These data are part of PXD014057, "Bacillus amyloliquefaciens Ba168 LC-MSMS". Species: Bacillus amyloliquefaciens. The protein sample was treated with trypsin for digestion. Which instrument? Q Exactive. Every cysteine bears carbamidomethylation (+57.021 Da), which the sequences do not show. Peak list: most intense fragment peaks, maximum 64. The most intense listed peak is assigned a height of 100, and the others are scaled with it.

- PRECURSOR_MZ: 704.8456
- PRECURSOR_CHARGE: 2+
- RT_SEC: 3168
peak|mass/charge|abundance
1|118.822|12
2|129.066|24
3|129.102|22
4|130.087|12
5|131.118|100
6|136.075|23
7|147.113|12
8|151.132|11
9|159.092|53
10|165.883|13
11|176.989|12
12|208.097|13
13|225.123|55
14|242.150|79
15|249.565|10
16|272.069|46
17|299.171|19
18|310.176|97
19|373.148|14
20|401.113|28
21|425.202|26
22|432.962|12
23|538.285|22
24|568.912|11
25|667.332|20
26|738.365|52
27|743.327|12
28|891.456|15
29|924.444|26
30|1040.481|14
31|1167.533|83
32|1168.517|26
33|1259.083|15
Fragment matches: y1 +K 147.11, y2 +Y 310.18, y3 +D 425.20, y4 +I 538.29, y5 +E 667.33, y6 +A 738.37, y7 +W 924.44, y10 +GAD 1167.53, b2 +LQ 242.15, b3 +G 299.17, y1-H2O 129.10, y1-NH3 130.09, b2-NH3 225.12, internal-GA 129.07, internal-ADW 373.15, immonium Y 136.08, immonium W 159.09
Candidate: LQGADWAEIDYK (0.90)
Mods: none | Share of listed intensity explained: 65% | Bonds covered: 9 of 11 | Neutral mass: 1407.677 Da